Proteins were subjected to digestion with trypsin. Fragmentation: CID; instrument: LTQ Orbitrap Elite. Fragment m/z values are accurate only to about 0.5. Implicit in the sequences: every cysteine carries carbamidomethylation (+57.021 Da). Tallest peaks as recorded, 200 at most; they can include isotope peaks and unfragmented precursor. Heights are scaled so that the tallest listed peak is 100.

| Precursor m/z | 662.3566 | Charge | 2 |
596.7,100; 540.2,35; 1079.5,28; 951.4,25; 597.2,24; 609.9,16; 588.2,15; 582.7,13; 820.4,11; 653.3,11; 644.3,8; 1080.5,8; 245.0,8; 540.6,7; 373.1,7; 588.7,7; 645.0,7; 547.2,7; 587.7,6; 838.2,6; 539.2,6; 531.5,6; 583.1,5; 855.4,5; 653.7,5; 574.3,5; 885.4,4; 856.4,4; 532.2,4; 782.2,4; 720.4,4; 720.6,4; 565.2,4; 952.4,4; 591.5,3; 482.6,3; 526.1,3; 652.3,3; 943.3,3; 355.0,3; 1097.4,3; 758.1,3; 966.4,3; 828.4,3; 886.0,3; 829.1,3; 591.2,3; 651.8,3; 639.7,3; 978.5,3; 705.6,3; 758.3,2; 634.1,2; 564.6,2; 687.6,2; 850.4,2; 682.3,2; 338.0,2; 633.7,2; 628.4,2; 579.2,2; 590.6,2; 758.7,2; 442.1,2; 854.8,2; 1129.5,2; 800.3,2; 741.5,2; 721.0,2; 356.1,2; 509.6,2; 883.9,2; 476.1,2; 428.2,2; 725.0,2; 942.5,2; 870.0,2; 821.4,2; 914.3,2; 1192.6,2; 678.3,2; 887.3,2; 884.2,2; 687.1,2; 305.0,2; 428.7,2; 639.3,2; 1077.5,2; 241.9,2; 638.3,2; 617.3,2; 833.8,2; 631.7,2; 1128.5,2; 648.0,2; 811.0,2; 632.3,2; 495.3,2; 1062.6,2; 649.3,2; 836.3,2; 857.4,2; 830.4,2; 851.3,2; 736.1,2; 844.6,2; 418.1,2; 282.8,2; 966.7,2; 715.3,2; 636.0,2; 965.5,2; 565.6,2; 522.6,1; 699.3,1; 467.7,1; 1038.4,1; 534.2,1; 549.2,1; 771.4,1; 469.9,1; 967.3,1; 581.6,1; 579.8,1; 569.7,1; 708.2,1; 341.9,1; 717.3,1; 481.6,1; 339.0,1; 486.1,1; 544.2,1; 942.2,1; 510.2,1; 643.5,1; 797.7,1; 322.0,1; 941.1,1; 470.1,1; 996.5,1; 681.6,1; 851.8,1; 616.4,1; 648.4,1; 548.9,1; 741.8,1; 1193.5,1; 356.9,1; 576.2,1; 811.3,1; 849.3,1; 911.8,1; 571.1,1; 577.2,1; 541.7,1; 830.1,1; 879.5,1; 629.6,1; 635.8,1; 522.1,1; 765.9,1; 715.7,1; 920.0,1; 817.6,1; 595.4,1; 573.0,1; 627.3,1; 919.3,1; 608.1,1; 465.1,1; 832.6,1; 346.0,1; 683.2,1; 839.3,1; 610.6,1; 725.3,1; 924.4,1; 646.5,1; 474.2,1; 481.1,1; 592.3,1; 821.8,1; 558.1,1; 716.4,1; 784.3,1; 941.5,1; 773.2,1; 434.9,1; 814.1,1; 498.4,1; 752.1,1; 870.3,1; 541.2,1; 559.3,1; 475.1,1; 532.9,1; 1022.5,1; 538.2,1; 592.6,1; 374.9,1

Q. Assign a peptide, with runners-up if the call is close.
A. DMVQNHILQLL
Posterior probability: 0.99

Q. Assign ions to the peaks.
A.
b10++	596.7
b9++	540.2
b9	1079.5
b8	951.4
b5	588.2
b7-H2O	820.4
precursor-H2O++	653.3
b9 isotope	1080.5
y2	245.0
y3	373.1
b7	838.2
b8 isotope	952.4
y8	978.5
y7	850.4
b7-H2O isotope	821.4
y7 isotope	851.3
b7 isotope	839.3

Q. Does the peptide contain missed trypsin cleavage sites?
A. None.

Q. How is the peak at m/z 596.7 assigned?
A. m/z: 596.7 | Ion: b10++ | Description: the first 10 residues (DMVQNHILQL), charge 2+